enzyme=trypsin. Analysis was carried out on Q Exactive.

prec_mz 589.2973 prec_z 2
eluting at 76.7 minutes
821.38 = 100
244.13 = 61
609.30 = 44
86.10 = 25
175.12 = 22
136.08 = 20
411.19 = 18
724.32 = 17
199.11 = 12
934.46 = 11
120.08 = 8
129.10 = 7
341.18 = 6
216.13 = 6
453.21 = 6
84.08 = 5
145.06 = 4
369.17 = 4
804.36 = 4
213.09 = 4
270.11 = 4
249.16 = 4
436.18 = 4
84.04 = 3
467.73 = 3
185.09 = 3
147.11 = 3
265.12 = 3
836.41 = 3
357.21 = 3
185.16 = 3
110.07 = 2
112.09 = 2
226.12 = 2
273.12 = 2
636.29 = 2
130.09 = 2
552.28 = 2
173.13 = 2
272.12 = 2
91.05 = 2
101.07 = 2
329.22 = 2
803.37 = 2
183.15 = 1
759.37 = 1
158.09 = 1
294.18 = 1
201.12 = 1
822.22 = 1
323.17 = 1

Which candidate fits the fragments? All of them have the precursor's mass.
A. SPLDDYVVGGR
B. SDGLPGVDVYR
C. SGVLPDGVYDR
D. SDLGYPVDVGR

It's C: SGVLPDGVYDR. Series b and y, matched ions: 2 for A, 2 for B, 12 for C and 1 for D.

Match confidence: 0.99
Fragment matches:
| m/z | ion |
|---|---|
| 86.10 | imm L/I |
| 112.09 | imm R-NH3 |
| 136.08 | imm Y |
| 145.06 | b2 |
| 158.09 | y1-NH3 |
| 175.12 | y1 |
| 185.09 | int PD-CO |
| 213.09 | int PD |
| 216.13 | a3 |
| 226.12 | b3-H2O |
| 244.13 | b3 |
| 270.11 | int PDG |
| 272.12 | int DGV |
| 273.12 | y2-NH3 |
| 329.22 | a4 |
| 357.21 | b4 |
| 369.17 | int PDGV |
| 411.19 | y7²⁺ |
| 436.18 | y3-NH3 |
| 453.21 | y3 |
| 467.73 | y8²⁺ |
| 552.28 | y4 |
| 609.30 | y5 |
| 724.32 | y6 |
| 803.37 | y7-H2O |
| 821.38 | y7 |
| 934.46 | y8 |